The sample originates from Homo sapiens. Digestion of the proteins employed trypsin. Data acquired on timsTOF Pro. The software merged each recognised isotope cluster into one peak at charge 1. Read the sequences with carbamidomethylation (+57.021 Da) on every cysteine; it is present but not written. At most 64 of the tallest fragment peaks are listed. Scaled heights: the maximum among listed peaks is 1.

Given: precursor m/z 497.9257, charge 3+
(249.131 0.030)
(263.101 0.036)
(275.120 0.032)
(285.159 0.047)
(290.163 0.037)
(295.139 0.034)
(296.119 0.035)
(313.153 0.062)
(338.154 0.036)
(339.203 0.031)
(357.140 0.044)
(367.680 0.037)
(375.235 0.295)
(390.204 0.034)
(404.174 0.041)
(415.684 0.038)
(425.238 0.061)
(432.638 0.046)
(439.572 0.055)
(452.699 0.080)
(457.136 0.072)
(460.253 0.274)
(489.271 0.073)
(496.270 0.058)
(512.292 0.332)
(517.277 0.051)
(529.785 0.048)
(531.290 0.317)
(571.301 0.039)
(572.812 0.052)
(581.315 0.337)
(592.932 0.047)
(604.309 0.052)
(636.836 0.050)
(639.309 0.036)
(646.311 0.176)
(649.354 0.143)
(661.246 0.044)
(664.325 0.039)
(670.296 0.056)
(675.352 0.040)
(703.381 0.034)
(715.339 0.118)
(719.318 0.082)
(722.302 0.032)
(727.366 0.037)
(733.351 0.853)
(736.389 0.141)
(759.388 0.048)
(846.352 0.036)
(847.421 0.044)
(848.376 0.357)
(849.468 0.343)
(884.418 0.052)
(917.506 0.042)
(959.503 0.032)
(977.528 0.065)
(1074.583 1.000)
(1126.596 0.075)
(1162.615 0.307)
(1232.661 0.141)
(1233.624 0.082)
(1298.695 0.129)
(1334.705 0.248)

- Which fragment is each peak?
  375.235 = y3 +SLR, 512.292 = y4 +H, 649.354 = y5 +H, 736.389 = y6 +S, 849.468 = y7 +L, 425.238 = y7²⁺, 977.528 = y8 +Q, 489.271 = y8²⁺, 1074.583 = y9 +P, 581.315 = y10²⁺ +S, 1232.661 = y11 +A, 313.153 = b4-H2O, 339.203 = PQL internal

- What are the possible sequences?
  SATASPQLSHHSLR
Estimated confidence: firm, 99%

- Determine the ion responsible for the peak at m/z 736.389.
  Assignment for m/z 736.389: y6, i.e. the last 6 residues (SHHSLR), charge 1+.

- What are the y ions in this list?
  y3, y4, y5, y6, y7, y8, y9, y10 and y11.

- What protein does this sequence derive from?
  Isoform 3 of Sorbin and SH3 domain-containing protein 1 (SORBS1, Q9BX66-3), residues 800 to 813.

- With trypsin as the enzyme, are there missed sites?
  No missed cleavages.